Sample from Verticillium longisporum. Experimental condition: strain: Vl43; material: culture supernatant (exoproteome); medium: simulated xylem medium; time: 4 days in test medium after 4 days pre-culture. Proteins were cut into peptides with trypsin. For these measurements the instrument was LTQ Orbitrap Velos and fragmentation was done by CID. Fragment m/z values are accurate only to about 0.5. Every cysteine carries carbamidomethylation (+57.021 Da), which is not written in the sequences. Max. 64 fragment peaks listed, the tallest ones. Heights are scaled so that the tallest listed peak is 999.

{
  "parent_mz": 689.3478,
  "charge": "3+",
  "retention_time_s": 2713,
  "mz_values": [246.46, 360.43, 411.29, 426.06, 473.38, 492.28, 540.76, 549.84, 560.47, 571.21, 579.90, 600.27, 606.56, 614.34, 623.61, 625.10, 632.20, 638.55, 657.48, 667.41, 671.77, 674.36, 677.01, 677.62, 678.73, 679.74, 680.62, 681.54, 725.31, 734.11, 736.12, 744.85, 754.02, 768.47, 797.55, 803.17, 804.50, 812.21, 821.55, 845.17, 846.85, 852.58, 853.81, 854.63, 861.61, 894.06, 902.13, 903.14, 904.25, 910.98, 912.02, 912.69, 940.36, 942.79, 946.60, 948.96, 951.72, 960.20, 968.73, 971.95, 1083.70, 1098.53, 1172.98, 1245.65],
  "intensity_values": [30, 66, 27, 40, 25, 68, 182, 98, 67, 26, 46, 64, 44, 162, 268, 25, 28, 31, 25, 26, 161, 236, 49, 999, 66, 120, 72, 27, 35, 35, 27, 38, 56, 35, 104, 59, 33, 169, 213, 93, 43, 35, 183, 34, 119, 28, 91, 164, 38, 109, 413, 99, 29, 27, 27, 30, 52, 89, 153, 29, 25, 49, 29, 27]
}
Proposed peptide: DQTVRPANTDFFNSLNVK
Confidence in the match: firm
PTMs: none; Chemical formula: C90H140N26O30; Precursor error: -0.6 ppm; Observed mass: 2065.022 Da
Peak assignments:
246.46  y2
360.43  y3
473.38  y4
492.28  b9^2
540.76  b10-H2O^2
549.84  b10^2
560.47  y5
600.27  b5
614.34  b11-H2O^2
623.61  b11^2
657.48  y6-NH3
674.36  y6
734.11  y13^2
754.02  b13^2
768.47  b7
797.55  b14^2
804.50  y7-NH3
812.21  y14^2
821.55  y7
845.17  b15-H2O^2
853.81  b15^2
861.61  y15^2
902.13  b16-H2O^2
910.98  b16^2
912.02  y16^2
968.73  y8
1083.70  y9
1098.53  b10
1245.65  b11